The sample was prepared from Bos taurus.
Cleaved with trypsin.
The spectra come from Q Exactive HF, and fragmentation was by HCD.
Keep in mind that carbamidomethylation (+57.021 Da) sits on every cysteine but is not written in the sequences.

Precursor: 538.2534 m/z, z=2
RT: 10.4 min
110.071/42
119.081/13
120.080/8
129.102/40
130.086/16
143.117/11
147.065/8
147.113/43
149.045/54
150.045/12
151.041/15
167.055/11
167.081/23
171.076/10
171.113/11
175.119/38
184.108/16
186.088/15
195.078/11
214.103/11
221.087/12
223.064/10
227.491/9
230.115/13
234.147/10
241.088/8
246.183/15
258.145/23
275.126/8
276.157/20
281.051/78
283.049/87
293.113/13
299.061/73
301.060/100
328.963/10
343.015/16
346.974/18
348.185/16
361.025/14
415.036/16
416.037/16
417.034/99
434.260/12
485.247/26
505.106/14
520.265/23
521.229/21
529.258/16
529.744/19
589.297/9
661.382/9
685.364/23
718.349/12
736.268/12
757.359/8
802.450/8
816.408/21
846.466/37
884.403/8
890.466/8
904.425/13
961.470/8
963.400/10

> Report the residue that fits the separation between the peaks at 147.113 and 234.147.
The observed gap, 87.034, agrees with the residue mass of serine (S), 87.032.

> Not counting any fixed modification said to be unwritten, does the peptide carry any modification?
Negative.

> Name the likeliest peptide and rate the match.
QMMSIHNSK (prob. 99%)

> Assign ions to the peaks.
y1: 147.113
H immonium: 110.071
y1-H2O: 129.102
y4: 485.247
y6: 685.364
y7: 816.408
p-NH3++: 529.744
y3: 348.185
p-H2O++: 529.258
y1-NH3: 130.086
y2: 234.147

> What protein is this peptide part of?
ATP synthase F(0) complex subunit a (MT-ATP6, P00847), residues 56 to 64 (not unique: other genes encoding it, 1).